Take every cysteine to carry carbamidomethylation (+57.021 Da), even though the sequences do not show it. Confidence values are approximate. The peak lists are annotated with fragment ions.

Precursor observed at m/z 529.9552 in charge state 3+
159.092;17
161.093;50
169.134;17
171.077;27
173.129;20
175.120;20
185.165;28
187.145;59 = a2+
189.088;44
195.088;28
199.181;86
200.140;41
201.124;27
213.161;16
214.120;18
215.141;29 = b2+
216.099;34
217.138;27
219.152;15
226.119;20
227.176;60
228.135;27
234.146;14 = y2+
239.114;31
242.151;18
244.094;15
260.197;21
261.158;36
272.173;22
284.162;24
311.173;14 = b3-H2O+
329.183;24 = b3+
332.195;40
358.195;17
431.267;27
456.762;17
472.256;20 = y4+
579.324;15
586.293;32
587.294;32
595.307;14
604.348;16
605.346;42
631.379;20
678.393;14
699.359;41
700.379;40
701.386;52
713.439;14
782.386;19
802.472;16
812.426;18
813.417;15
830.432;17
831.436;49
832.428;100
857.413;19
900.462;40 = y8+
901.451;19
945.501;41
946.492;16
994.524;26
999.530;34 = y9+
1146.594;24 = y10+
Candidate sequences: {"ITNLFVNNSLTHSK": 0.99}
Molecular formula: C70H114N20O22
Monoisotopic mass: 1586.8417 Da
Mass error: +1.3 ppm
Matched intensity: 14%
Bond coverage: 7 of 13
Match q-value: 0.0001
Neutral mass: 1586.844 Da

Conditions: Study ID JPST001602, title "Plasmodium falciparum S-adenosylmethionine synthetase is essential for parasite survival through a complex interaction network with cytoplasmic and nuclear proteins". Conditions of this sample: organism: Plasmodium falciparum; strain: NF54; extract: streptavidin pull-down of biotinylated proteins; method: nanoLC-MS/MS Orbitrap Exploris 480 DDA positive mode. The peptides come from proteins digested with trypsin. The fragmentation method was HCD.